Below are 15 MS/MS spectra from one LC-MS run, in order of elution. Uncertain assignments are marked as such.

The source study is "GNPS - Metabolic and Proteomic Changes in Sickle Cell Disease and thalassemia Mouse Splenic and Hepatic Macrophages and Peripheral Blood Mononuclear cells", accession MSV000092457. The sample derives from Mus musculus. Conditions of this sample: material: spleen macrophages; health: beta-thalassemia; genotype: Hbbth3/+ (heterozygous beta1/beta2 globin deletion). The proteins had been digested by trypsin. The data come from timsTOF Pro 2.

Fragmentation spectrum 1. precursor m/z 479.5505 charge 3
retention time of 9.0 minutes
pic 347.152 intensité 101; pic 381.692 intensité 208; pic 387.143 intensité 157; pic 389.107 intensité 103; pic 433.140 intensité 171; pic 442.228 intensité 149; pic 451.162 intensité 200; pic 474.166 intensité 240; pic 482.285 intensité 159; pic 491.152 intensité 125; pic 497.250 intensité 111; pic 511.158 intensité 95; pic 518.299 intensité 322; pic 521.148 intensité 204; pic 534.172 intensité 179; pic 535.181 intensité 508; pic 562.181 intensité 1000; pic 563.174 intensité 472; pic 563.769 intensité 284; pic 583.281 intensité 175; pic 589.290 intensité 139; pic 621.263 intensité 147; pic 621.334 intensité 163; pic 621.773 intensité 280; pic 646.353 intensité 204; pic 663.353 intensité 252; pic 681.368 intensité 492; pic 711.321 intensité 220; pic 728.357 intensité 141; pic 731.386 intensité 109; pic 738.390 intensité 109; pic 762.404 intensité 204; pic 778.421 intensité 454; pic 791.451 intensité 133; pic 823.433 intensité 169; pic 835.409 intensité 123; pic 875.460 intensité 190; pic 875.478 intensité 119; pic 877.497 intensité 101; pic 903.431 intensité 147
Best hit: M(ox)DST(-h2o)EPPYSQKR [long shot, 10%]; else M(ox)D(-h2o)STEPPYSQKR [long shot, 10%]; else M(ox)DSTE(-h2o)PPYSQKR [long shot, 10%]; else M(ox)DS(-h2o)TEPPYSQKR [long shot, 5%]
The peaks do not settle the modification site.
Precursor neutral mass: 1435.630 Da
Interpreted peaks, taking the likeliest candidate: b5 (562.181), y5 (681.368), y6 (778.421), y4 (518.299), y5-H2O (663.353), b4 (433.140), y7 (875.478)

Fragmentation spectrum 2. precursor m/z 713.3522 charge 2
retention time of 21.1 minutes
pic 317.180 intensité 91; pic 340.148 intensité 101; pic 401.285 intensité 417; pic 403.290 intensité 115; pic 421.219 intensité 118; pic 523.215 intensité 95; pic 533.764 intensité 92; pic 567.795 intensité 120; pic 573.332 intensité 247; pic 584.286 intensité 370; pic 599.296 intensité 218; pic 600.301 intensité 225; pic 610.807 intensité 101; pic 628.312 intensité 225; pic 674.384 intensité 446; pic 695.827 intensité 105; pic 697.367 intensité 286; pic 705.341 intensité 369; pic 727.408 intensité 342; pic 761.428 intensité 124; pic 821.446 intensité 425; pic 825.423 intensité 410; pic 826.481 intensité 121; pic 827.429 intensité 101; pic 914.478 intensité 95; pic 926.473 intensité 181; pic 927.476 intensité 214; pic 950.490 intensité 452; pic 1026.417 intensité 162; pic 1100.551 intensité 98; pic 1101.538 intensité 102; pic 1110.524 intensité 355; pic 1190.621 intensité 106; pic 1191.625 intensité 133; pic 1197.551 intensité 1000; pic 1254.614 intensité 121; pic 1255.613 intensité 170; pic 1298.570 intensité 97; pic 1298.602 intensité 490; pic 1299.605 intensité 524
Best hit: AVGPSSTQLYM(ox)VR as its M+1 isotope [toss-up, 45%]; else AVGPSSTQ(deam)LYM(ox)VR [long shot, 15%]
Deamidation and a 13C precursor both add about 1 Da.
Precursor neutral mass: 1424.690 Da (M+1 peak)
Interpreted peaks, taking the likeliest candidate: y6 (825.423), y4 (584.286), y5 (697.367), b7 (600.301), y10++ (599.296), y7 iso1 (927.476), y7 (926.473), y11 iso1 (1255.613), y6-CH4SO (761.428), y11 (1254.614), y3 (421.219), y9 (1100.551)

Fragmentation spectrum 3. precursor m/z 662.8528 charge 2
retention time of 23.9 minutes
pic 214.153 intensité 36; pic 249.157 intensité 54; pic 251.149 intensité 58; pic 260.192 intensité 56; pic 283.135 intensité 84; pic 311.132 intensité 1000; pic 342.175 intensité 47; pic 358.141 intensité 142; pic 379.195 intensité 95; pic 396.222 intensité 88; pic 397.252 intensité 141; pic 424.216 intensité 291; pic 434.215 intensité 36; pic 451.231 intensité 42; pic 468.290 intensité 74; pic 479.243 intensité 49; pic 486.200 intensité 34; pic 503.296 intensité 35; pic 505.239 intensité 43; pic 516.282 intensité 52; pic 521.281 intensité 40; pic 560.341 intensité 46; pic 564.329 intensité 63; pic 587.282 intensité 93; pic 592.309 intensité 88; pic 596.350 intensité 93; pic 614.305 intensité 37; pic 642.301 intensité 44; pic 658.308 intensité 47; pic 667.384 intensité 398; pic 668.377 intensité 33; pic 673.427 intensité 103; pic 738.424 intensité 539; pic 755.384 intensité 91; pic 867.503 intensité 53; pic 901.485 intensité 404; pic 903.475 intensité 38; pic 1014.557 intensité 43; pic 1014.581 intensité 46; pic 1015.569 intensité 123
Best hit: (pyro)-EAQLYAAQAHLK [likely, 75%]
Precursor neutral mass: 1323.691 Da
Interpreted peaks: b3 (311.132), y7 (738.424), y8 (901.485), y6 (667.384), b4 (424.216), y3 (397.252), b5 (587.282), y5 (596.350), a4 (396.222), a3 (283.135), y4 (468.290), int(HL) (251.149), y2 (260.192), int(AAQA) (342.175), b6 (658.308), y9 (1014.581)

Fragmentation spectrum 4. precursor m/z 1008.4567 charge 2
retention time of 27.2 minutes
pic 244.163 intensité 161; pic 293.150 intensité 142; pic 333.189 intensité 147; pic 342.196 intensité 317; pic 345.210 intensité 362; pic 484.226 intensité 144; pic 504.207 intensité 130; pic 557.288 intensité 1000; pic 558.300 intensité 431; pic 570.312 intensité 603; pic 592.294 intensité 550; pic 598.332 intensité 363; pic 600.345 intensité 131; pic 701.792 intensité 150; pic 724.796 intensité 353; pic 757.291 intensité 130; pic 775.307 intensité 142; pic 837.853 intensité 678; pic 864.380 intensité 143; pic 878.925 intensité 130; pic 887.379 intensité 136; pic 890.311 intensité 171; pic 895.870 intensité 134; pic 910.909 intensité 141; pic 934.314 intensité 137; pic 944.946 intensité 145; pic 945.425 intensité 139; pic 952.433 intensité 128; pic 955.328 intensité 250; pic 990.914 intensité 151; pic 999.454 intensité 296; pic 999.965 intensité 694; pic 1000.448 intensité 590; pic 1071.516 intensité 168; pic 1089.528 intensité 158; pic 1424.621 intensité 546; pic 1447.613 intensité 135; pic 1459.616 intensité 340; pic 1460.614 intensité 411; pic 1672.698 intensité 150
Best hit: LLDLDPEPQGDEDPDTPK, carrying a sodium ion in place of a proton (+21.982 Da) at an undetermined site [toss-up, 40%]
Precursor neutral mass: 2014.899 Da
Interpreted peaks: y5 (557.288), p-H2O++ iso1 (999.965), y15++ (837.853), b5 (592.294), y13 (1424.621), b13 iso1 (1460.614), y3 (345.210), b13 (1459.616), b3 (342.196), p-H2O++ (999.454), y2 (244.163)

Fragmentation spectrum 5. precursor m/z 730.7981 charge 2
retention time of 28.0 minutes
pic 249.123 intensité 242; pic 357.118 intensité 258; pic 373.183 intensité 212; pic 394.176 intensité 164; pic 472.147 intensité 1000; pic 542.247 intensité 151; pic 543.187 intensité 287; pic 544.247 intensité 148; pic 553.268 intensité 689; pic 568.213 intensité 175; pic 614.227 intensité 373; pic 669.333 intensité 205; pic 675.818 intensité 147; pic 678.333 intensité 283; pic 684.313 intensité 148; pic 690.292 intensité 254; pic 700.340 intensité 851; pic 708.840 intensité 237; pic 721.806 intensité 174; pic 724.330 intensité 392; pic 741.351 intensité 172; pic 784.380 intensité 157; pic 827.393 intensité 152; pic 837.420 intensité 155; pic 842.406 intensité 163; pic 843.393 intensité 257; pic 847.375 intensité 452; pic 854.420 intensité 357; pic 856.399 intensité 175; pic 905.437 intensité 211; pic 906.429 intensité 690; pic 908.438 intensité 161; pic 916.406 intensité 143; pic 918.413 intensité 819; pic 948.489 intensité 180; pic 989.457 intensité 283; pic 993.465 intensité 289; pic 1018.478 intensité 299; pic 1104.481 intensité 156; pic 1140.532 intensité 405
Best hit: (pyro)-EMNDAAM(ox)FYTNR [likely, 75%]
Precursor neutral mass: 1459.582 Da
Interpreted peaks: b4 (472.147), y5 (700.340), y7 (918.413), y4 (553.268), y6 (847.375), b6 (614.227), y7-CH4SO (854.420), b5 (543.187), y8 (989.457), b3 (357.118), y3-NH3 (373.183), p-H2O++ (721.806), y9 (1104.481)

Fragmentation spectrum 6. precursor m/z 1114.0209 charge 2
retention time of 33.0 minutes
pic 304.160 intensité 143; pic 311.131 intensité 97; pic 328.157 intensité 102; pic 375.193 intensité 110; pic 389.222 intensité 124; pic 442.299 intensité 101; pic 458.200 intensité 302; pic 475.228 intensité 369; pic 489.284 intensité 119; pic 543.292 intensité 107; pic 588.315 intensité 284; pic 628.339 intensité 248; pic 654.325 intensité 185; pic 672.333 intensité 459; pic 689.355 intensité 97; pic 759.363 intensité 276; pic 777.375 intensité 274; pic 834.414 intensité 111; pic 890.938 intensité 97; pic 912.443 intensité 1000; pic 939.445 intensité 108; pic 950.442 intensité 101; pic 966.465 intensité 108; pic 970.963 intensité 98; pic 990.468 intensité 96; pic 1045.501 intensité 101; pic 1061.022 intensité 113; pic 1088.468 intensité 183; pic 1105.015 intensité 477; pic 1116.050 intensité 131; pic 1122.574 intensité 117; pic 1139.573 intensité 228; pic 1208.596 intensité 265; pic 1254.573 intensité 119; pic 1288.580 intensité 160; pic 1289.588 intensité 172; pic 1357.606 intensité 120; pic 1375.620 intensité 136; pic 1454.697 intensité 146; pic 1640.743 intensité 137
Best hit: QAGAFLTYSSLC(cam)P(ox)PDDLAER [long shot, 20%]; else QAGAFLTYSSLC(cam)PP(ox)DDLAER [long shot, 20%]
The peaks do not settle the modification site.
Precursor neutral mass: 2226.027 Da
Interpreted peaks, taking the likeliest candidate: p-H2O++ (1105.015), b7-NH3 (672.333), b5 (475.228), b5-NH3 (458.200), b6 (588.315), b11 (1139.573), y9 (1088.468), y11 iso1 (1289.588), y11 (1288.580), y2 (304.160), y12 (1375.620), y12-H2O (1357.606), b8-H2O (834.414), y3 (375.193), b9 (939.445), b4 (328.157), y16++ (950.442), b4-NH3 (311.131), b7 (689.355)

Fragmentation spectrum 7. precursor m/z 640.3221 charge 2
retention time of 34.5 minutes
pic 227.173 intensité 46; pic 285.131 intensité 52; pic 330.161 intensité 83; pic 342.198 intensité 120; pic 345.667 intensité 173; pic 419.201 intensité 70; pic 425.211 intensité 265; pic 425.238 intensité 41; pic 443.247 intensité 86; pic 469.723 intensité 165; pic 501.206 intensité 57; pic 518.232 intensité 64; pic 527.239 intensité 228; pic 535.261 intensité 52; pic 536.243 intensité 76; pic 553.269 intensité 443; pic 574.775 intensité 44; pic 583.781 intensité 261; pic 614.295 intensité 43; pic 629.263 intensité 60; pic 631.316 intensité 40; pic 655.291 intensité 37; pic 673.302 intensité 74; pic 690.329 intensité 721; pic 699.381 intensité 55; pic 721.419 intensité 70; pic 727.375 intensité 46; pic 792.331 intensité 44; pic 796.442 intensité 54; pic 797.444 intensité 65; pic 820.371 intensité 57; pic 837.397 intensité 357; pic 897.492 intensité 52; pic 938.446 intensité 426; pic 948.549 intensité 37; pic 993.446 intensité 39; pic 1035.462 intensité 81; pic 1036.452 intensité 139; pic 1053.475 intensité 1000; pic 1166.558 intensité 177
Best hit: IIDTFHQYSR [near certain, 99%]
Backbone bonds with an ion: 7 of 9
Source protein: Protein S100-A9 (S100a9, P31725)
Taxon: Mus musculus
Precursor neutral mass: 1278.630 Da
Order not shown by the fragments: Y8-R10
Interpreted peaks: y8 (1053.475), y5 (690.329), y4 (553.269), y7 (938.446), y6 (837.397), y3 (425.211), y9++ (583.781), y8++ (527.239), y9 (1166.558), y5++ (345.667), y7++ (469.723), y8-NH3 (1036.452), b3 (342.198), b4 (443.247), y8-H2O (1035.462), y4-NH3 (536.243), y5-NH3 (673.302), y6++ (419.201), y8-H2O++ (518.232), y6-NH3 (820.371), int(DTFH) (501.206), a6 (699.381), y4-H2O (535.261), int(FH) (285.131), b6 (727.375), b2 (227.173), y9-H2O++ (574.775), b4-H2O (425.238), p-H2O++ (631.316)

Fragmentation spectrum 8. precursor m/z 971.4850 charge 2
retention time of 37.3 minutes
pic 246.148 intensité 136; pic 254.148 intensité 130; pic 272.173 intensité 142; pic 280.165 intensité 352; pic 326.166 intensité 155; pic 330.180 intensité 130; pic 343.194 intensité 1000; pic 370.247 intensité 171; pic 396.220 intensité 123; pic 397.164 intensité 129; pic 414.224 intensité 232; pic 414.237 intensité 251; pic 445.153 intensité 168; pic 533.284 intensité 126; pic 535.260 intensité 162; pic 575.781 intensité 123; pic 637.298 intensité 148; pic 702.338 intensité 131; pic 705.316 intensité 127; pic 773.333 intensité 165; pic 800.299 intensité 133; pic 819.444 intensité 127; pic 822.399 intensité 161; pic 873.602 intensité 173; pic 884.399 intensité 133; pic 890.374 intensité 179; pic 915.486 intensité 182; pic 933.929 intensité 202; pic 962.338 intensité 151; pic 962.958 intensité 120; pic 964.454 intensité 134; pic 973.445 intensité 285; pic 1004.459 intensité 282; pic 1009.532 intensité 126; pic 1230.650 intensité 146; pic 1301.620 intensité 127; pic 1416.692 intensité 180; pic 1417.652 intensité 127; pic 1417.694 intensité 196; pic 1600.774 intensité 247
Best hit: ALNVEPDGTGLTC(cam)SLAPNI [toss-up, 60%]
Precursor neutral mass: 1940.955 Da
Interpreted peaks: y3 (343.194), y4 (414.237), y3-NH3 (326.166), y2 (246.148), y13-NH3 (1301.620), p-NH3++ (962.958)

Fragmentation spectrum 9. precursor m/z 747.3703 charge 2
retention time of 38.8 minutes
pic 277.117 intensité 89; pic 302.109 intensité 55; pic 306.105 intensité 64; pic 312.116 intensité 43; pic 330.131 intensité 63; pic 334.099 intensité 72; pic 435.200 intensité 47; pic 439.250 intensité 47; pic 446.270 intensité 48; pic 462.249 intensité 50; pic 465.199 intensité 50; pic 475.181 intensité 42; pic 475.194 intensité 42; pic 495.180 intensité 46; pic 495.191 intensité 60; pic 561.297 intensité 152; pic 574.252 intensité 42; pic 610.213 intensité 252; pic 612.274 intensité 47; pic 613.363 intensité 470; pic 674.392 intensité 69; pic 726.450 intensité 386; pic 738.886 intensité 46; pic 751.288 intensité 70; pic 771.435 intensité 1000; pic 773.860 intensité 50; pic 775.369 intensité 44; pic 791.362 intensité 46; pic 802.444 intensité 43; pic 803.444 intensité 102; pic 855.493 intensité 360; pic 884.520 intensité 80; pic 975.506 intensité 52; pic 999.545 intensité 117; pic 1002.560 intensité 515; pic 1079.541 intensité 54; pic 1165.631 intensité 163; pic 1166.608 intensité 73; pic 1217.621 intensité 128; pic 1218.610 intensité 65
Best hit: FEW(diox)DLPLDGTLR [very likely, 90%]
Backbone bonds with an ion: 6 of 11
Source protein: Extended synaptotagmin-1 (Esyt1, Q3U7R1)
Taxon: Mus musculus
Precursor neutral mass: 1492.726 Da
Order not shown by the fragments: F1-E2, P6-L7, G9-R12
Interpreted peaks: y7 (771.435), b4 (610.213), y5 (561.297), y10 (1217.621), y9 (999.545), b2 (277.117), y8 (884.520), b3 (495.191), y4 (446.270)

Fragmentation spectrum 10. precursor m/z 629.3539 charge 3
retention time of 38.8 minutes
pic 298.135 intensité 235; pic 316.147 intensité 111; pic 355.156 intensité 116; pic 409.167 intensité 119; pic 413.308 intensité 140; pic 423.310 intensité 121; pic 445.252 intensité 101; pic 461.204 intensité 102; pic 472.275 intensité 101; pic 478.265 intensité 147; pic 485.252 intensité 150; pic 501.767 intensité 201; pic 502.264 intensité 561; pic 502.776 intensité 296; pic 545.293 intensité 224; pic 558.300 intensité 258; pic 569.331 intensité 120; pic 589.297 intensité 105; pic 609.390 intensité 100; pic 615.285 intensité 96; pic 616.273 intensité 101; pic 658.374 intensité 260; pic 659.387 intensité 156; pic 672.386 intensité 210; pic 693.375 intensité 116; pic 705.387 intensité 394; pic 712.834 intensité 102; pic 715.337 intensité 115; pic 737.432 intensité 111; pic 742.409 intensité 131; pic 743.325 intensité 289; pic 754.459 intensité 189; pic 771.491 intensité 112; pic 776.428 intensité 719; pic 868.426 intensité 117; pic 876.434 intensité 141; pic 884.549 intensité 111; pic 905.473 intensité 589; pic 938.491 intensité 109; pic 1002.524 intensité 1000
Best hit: TKTDVLILPEAVQW(diox)IK [very likely, 90%]
Backbone bonds with an ion: 8 of 15
Source protein: Endoplasmic reticulum aminopeptidase 1 (Erap1, Q9EQH2)
Taxon: Mus musculus
Precursor neutral mass: 1885.040 Da
Order not shown by the fragments: T1-V5, V12-Q13, W14-K16
Interpreted peaks: y8 (1002.524), y6 (776.428), y7 (905.473), y5 (705.387), b6 (658.374), y9++ (558.300), b5 (545.293), y8++ (501.767), y3 (478.265), int(TDV) (316.147), b8 (884.549), y4-NH3 (589.297)

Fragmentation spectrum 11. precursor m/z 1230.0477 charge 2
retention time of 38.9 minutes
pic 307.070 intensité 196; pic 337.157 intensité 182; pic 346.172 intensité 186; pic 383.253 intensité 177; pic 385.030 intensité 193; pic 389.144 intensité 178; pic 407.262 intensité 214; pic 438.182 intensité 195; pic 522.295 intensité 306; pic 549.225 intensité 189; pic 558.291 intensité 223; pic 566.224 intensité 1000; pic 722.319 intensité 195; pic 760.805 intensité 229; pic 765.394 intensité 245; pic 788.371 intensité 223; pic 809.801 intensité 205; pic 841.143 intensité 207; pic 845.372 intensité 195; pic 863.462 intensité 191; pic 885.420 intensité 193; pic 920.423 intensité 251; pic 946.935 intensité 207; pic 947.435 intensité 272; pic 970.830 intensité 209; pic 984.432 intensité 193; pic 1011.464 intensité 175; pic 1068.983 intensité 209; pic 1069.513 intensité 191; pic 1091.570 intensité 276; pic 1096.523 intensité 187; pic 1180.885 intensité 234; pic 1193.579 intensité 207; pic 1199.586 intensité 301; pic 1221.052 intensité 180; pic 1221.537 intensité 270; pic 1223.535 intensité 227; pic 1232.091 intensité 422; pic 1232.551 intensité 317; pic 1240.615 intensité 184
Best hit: YC(cam)LEPQTEADC(cam)IDNINDFLK as its M+1 isotope [likely, 80%]
Precursor neutral mass: 2458.081 Da (M+1 peak)
Interpreted peaks: b4 (566.224), y4 (522.295), y9 (1091.570), y16++ iso1 (947.435), y3 (407.262), y16++ (946.935), y7 (863.462), p-NH3++ (1221.052), y17++ (1011.464)

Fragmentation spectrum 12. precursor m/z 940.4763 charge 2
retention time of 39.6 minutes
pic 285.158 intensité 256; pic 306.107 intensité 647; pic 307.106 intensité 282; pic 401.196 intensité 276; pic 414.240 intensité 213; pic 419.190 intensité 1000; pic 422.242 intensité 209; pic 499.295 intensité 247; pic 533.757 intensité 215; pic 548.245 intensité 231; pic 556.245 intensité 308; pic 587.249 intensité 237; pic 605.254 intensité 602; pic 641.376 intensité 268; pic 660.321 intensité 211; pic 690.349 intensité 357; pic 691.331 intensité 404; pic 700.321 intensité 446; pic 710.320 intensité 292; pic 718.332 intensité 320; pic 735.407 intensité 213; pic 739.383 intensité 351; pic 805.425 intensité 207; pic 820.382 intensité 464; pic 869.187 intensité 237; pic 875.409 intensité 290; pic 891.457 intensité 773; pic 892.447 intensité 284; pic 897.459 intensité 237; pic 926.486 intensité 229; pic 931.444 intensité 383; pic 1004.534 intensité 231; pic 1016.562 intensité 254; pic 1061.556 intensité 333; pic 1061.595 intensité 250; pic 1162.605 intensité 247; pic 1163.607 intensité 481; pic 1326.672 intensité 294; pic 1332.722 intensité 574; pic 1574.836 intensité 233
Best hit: SW(diox)IEGLTGLSIGPDFQK [very likely, 90%]
Backbone bonds with an ion: 10 of 16
Source protein: Calponin-2 (Cnn2, Q08093)
Taxon: Mus musculus
Precursor neutral mass: 1878.938 Da
Order not shown by the fragments: S1-W2, S10-I11, G12-D14, F15-K17
Interpreted peaks: b3 (419.190), y8 (891.457), b2 (306.107), b5 (605.254), y13 (1332.722), b6-H2O (700.321), y6 (691.331), y10 (1061.556), b6 (718.332), y11 (1162.605), b5-H2O (587.249), y15 (1574.836), y9 (1004.534), y3 (422.242)

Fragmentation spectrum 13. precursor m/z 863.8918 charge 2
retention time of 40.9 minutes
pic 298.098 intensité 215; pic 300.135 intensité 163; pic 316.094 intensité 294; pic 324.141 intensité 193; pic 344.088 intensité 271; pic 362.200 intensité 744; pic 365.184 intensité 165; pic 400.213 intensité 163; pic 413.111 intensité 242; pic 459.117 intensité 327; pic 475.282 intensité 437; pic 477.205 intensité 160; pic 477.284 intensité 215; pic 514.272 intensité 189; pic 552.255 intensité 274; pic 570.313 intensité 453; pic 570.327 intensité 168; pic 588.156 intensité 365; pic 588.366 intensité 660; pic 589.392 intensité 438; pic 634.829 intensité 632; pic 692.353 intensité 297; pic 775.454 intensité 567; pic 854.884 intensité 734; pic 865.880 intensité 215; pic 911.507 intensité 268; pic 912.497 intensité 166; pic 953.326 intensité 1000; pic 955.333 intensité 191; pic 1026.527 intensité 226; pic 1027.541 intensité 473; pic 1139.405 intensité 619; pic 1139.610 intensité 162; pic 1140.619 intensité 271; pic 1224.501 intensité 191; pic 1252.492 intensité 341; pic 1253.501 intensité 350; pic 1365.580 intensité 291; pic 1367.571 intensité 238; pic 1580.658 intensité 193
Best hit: C(pyrocam)EADELDHWLLNTK [likely, 70%]
Precursor neutral mass: 1725.769 Da
Interpreted peaks: b8 (953.326), y3 (362.200), p-H2O++ (854.884), y5 (588.366), y10++ (634.829), b9 (1139.405), y9++ (570.313), y4 (475.282), b5 (588.156), b10 iso1 (1253.501), b10 (1252.492), b4 (459.117), y11++ (692.353), a3 (316.094), b11 (1365.580), int(LDHW) (552.255), b3 (344.088), y7 (911.507), y8 (1026.527), int(HW) (324.141), b13 (1580.658), y9 (1139.610)

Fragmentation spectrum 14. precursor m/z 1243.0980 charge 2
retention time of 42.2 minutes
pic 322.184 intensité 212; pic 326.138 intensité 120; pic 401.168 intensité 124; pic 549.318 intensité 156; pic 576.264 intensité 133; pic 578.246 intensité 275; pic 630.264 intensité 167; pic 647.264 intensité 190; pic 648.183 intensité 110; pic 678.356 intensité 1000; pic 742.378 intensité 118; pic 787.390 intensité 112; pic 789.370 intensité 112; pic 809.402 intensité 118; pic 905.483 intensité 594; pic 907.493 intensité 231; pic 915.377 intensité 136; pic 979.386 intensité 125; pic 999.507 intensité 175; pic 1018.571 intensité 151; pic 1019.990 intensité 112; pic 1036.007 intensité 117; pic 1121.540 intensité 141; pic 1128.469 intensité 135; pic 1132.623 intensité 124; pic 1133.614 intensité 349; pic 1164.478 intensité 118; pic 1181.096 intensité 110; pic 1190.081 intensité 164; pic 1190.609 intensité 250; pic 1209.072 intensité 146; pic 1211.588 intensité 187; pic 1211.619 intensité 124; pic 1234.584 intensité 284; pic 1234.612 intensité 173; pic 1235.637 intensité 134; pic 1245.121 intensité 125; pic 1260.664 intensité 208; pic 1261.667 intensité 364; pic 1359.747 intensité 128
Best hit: M(ox)VTTEC(cam)P(ox)QFVQNINIENLFR [likely, 70%]
Precursor neutral mass: 2484.181 Da
Interpreted peaks: y5 (678.356), y7 (905.483), p-NH3++ (1234.584), b5 (578.246), y2 (322.184), y10 (1260.664), y4 (549.318), y8 (1018.571), y11 (1359.747), b8 (979.386), y9 (1132.623)

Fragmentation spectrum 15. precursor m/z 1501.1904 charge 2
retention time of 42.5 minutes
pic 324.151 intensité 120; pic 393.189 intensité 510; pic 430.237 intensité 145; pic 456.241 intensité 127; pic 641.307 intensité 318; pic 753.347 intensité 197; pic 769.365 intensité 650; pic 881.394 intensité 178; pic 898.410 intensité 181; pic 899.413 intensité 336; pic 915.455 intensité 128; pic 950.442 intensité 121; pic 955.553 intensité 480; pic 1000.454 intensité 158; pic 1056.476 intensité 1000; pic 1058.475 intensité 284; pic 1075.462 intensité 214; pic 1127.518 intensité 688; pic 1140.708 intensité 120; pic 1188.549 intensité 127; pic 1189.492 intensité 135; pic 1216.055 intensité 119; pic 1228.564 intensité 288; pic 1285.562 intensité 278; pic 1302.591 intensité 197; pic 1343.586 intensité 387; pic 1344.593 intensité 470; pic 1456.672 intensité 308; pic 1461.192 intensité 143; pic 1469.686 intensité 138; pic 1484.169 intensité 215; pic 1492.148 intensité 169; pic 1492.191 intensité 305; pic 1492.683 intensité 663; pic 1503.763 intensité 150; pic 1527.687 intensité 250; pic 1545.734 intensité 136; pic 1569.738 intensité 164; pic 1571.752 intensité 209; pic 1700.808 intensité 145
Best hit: QVEVDAQQC(cam)MLEILDTAGTEQFTAM(ox)R as its M+1 isotope [likely, 65%]; else QVEVDAQQ(deam)C(cam)MLEILDTAGTEQFTAM(ox)R [long shot, 20%]; else QVEVDAQ(deam)QC(cam)MLEILDTAGTEQFTAM(ox)R [long shot, 15%]
Deamidation and a 13C precursor both add about 1 Da.
Source protein: Ras-related protein Rap-1b (Rap1b, Q99JI6)
Taxon: Mus musculus
Precursor neutral mass: 3000.366 Da (M+1 peak)
Interpreted peaks, taking the likeliest candidate: y9 (1056.476), y10 (1127.518), p-NH3++ iso1 (1492.683), y6 (769.365), y3 (393.189), y12 iso1 (1344.593), y12 (1343.586), b8 iso1 (899.413), y5 (641.307), y13 (1456.672), p-NH3++ (1492.191), y11 (1228.564), b9 (1058.475), b11-NH3 (1285.562), b13-NH3 (1527.687), b7-NH3 (753.347), b11 (1302.591), b8 (898.410), b8-NH3 (881.394), y14 (1569.738), y4-CH4SO (430.237), b10 (1189.492), b4 (456.241)